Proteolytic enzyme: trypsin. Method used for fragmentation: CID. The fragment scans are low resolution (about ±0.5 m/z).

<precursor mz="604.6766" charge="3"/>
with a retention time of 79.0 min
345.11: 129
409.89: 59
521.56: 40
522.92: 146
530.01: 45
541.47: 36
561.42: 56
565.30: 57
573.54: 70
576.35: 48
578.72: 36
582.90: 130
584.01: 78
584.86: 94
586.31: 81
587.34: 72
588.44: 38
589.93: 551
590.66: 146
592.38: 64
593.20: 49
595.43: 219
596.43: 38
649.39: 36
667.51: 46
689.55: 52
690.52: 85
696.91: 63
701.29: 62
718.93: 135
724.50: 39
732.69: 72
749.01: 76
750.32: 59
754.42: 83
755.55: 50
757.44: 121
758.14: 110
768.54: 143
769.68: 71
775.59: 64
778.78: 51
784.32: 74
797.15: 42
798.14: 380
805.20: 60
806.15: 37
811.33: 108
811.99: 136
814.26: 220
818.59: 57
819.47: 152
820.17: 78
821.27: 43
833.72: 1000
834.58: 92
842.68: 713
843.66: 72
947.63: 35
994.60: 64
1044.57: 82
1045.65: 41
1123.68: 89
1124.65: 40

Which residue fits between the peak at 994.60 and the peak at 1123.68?
The interval measures 129.08 and matches glutamate (E), residue mass 129.04.

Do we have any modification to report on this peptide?
Yes, it bears carbamidomethylation on the N-terminus.

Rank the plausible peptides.
(+57.02)-AGLIRVTPEELRAMAK
Reliability: fairly high

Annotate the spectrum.
  522.92 y9²⁺
  573.54 y10²⁺
  576.35 y5
  667.51 b6
  689.55 y6
  696.91 b12²⁺
  732.69 b13²⁺
  757.44 y13²⁺
  768.54 b7
  769.68 b7 M+1
  798.14 b14²⁺
  814.26 y14²⁺
  818.59 y7
  833.72 b15²⁺
  842.68 y15²⁺
  947.63 y8
  994.60 b9
  1044.57 y9
  1045.65 y9 M+1
  1123.68 b10
  1124.65 b10 M+1

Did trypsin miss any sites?
2 altogether: after R5 and R12.

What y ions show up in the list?
y5, y6, y7, y8, y9, y10, y13, y14 and y15.

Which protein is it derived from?
Protein YukE (yukE, C0SP85), residues 2 to 17.